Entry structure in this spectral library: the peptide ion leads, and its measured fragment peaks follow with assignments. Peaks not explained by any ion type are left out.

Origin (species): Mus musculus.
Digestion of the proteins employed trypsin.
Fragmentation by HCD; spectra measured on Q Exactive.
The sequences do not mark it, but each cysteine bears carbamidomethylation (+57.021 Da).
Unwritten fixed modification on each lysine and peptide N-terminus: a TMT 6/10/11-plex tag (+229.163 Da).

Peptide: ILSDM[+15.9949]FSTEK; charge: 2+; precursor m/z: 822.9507
- 120.08 | 2 F immonium
- 230.17 | 100 cleaved tag
- 315.26 | 31 a1
- 343.25 | 42 b1
- 376.28 | 29 y1
- 428.34 | 3 a2
- 456.34 | 19 b2
- 487.31 | 2 y2-H2O
- 505.32 | 12 y2
- 515.38 | 2 a3
- 543.37 | 6 b3
- 606.37 | 9 y3
- 630.40 | 6 a4
- 640.39 | 2 b4-H2O
- 658.40 | 31 b4
- 693.40 | 10 y4
- 741.44 | 6 b5-CH4SO
- 790.95 | 46 p-CH4SO++
- 840.47 | 6 y5
- 888.50 | 4 b6-CH4SO
- 923.51 | 19 y6-CH4SO
- 975.53 | 2 b7-CH4SO
- 1038.53 | 3 y7-CH4SO
- 1125.57 | 10 y8-CH4SO
- 1205.63 | 2 b9-CH4SO
- 1238.65 | 9 y9-CH4SO
Posterior probability: 99%

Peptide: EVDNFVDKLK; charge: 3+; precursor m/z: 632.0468
- 120.08 | 12 F immonium
- 230.08 | 3 int(DN)
- 230.17 | 100 cleaved tag
- 262.12 | 2 int(NF)
- 331.22 | 18 a1
- 359.21 | 32 b1
- 376.28 | 39 y1
- 377.15 | 1 int(DNF)
- 423.81 | 59 y3++
- 430.29 | 6 a2
- 458.28 | 15 b2
- 471.35 | 5 y2-H2O
- 472.81 | 1 y4-NH3++
- 481.33 | 5 y4++
- 489.36 | 20 y2
- 530.86 | 4 y5++
- 573.31 | 45 b3
- 604.39 | 3 y6++
- 626.37 | 4 p-NH3+++
- 652.90 | 3 y7-NH3++
- 661.41 | 14 y7++
- 661.92 | 15 y7++ M+1
- 687.35 | 17 b4
- 703.39 | 6 b8++
- 718.93 | 3 y8++
- 719.43 | 5 int(FVDK)
- 759.93 | 3 b9++
- 768.46 | 3 y9++
- 768.97 | 6 y9++ M+1
- 806.42 | 7 a5
- 834.42 | 12 b5
- 846.62 | 7 y3
- 933.49 | 5 b6
- 961.64 | 4 y4
- 1031.49 | 2 b7-NH3
- 1048.51 | 17 b7
- 1060.71 | 1 y5
Posterior probability: 99%